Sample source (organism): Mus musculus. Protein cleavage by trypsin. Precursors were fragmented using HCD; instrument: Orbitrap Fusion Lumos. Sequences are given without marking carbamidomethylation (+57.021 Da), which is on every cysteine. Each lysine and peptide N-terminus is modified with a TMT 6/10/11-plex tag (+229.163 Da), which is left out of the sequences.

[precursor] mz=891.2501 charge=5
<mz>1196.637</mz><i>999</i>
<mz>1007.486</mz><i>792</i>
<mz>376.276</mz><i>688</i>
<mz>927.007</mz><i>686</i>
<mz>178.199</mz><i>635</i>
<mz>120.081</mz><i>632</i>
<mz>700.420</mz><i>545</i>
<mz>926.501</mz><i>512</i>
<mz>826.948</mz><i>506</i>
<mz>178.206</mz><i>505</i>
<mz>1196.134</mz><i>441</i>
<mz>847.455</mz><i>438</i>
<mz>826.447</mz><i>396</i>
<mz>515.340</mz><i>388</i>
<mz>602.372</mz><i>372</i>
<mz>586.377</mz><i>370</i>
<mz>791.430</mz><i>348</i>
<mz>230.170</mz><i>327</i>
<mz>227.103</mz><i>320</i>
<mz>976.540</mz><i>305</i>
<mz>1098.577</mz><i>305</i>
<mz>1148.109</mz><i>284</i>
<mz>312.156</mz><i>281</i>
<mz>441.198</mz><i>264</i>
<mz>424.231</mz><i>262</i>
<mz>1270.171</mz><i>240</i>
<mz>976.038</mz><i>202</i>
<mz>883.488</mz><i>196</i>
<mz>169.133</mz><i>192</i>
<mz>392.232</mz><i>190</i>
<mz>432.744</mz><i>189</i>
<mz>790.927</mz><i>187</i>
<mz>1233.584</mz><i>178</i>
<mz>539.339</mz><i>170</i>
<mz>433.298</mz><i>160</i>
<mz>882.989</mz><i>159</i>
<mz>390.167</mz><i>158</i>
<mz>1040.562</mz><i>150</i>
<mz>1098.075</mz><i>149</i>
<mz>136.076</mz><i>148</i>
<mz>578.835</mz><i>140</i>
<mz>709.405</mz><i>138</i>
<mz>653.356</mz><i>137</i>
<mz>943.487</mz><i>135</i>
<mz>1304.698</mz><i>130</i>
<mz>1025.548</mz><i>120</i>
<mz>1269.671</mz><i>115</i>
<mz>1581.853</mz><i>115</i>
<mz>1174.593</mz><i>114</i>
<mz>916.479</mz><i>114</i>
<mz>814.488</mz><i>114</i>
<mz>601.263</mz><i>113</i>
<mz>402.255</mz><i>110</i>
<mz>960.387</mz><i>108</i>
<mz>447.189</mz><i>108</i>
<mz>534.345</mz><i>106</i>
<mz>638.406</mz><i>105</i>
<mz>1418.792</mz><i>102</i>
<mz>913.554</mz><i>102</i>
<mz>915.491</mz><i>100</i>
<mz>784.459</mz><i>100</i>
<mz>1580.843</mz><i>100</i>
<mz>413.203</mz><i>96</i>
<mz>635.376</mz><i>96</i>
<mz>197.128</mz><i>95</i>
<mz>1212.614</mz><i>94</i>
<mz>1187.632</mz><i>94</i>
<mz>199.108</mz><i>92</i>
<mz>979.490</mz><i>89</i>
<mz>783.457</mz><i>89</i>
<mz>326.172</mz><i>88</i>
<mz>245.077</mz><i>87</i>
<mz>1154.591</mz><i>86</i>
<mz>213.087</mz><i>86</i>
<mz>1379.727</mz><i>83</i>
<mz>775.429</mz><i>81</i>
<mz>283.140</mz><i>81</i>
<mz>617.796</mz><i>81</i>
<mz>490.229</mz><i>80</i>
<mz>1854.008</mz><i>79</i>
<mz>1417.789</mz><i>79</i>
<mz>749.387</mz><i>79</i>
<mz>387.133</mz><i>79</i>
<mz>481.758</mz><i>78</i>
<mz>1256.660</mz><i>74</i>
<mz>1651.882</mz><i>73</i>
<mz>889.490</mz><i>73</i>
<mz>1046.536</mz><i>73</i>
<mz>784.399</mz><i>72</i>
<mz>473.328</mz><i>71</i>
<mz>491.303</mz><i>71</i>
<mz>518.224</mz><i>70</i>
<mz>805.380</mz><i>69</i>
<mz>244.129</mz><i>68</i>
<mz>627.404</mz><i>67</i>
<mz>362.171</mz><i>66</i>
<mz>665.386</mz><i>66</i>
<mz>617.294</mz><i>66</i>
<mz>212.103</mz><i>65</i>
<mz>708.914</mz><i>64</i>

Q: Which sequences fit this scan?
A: ATIANM[Oxidation]CPEYGATAAFFPVDEVSIAYLLQTGREEDK [near certain]

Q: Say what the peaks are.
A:
1196.637: y19²⁺ iso1
1007.486: b7
376.276: y1
927.007: y14²⁺ iso1
120.081: imm(F)
700.420: b5
926.501: y14²⁺
826.948: y12²⁺ iso1
1196.134: y19²⁺
847.455: b6
826.447: y12²⁺
515.340: b3
586.377: b4
791.430: y11²⁺ iso1
230.170: intact tag
976.540: y15²⁺ iso1
1098.577: y17²⁺ iso1
312.156: PVD internal
441.198: PVDE internal
1270.171: y20²⁺ iso1
976.038: y15²⁺
883.488: y13²⁺ iso1
790.927: y11²⁺
1233.584: b9
882.989: y13²⁺
390.167: PEY internal
1040.562: y16²⁺
1098.075: y17²⁺
136.076: imm(Y)
943.487: b7-CH4SO
1304.698: y9
1269.671: y20²⁺
1581.853: y11 iso1
1174.593: y8-NH3
402.255: b2
447.189: PEYG internal
1418.792: y10 iso1
1580.843: y11
1187.632: y19-NH3²⁺
979.490: a7
783.457: b6-CH4SO
1417.789: y10
749.387: y4
387.133: CPE internal
481.758: y6²⁺
1651.882: y12
1046.536: y7-NH3
491.303: y2
518.224: PEYGA internal
244.129: ATA internal

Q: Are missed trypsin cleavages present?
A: 1 (after R32).

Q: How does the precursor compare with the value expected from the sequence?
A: The calculated value is m/z 891.2487, and the resulting error is +1.6 ppm.